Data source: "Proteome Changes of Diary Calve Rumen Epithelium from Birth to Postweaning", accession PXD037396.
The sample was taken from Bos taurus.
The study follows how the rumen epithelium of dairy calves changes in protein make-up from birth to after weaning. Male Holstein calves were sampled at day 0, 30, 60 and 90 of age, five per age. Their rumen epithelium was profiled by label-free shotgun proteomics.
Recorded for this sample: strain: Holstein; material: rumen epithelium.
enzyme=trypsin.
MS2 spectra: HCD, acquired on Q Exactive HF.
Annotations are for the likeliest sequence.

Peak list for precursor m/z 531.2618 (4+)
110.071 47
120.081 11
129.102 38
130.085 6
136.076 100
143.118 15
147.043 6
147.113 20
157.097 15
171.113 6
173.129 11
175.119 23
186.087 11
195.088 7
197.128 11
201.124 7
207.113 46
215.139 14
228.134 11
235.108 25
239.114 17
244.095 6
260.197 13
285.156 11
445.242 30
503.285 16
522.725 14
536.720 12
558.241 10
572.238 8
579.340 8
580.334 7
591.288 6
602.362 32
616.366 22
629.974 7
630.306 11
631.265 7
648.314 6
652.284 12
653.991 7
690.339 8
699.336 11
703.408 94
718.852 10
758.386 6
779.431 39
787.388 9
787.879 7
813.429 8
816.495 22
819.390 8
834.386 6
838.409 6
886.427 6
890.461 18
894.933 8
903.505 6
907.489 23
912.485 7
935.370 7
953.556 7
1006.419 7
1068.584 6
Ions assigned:
y1	175.119
y6	602.362
y7	703.408
y8	816.495
y9	953.556
y10	1068.584
y13++	718.852
y14++	787.388
y16++	894.933
y17+++	629.974
b2	235.108
y16-NH3++	886.427
a2	207.113
int(AV-CO)	143.118
int(AV)	171.113
int(IT-H2O)	197.128
int(IT)	215.139
int(TH)	239.114
int(AVN)	285.156
imm(H)	110.071
imm(Y)	136.076
y17+++ isotope	630.306
Call: YAVNTHC[+57.0215]HADHITGSGLLR
Assignment confidence: 99%
Alternative assignments: none found
Elemental formula: C90H140N30O28S | Calculated monoisotopic mass: 2121.0174 Da | Precursor mass error: +0.3 ppm | Share of listed intensity explained: 52% | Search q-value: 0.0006 | Protein: Persulfide dioxygenase ETHE1, mitochondrial (ETHE1, Q3T094) | Residues: 74-92 | Neutral mass: 2121.018 Da | Peptide ends: one end was not made by the enzyme